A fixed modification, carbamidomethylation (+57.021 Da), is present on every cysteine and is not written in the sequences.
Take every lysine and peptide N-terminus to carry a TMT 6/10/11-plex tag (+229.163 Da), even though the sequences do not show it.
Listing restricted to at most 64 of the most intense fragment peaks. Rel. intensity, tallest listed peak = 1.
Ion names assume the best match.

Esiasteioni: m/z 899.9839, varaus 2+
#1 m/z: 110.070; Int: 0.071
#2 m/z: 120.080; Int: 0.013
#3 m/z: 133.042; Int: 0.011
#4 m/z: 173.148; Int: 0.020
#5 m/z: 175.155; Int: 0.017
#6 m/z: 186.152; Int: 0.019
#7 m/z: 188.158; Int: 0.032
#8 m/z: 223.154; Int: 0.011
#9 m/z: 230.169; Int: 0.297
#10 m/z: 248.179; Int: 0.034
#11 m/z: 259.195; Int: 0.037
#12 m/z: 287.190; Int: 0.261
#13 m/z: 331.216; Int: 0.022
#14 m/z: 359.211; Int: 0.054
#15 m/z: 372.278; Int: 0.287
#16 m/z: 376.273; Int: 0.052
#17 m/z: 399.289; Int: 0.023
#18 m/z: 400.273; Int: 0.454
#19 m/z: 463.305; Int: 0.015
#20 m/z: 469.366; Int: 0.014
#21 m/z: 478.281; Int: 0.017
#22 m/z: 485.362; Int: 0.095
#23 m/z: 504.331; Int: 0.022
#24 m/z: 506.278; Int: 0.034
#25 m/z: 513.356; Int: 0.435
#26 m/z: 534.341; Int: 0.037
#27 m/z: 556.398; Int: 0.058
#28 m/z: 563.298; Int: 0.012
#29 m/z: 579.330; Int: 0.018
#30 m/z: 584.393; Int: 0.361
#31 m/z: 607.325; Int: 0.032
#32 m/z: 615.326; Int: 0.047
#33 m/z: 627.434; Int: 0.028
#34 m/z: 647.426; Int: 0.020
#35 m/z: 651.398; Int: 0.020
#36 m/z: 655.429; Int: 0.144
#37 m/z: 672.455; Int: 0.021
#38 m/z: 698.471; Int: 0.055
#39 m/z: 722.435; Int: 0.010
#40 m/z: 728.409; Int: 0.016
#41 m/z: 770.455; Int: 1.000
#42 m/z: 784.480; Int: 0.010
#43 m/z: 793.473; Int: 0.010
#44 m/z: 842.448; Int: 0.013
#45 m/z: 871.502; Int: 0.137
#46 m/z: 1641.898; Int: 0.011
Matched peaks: 120.080 -> immonium F, 230.169 -> intact tag, 331.216 -> a1, 359.211 -> b1, 376.273 -> y1, 478.281 -> a2, 504.331 -> y2, 506.278 -> b2, 579.330 -> a3, 607.325 -> b3, 651.398 -> y3, 722.435 -> y4, 793.473 -> y5
Possible identities:
- EFTP(+15.99)SAQAAFQK 0.35
Neutral mass: 1797.953 Da

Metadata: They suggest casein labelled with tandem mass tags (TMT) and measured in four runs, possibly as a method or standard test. Proteins were cut into peptides with trypsin. Fragmentation | HCD.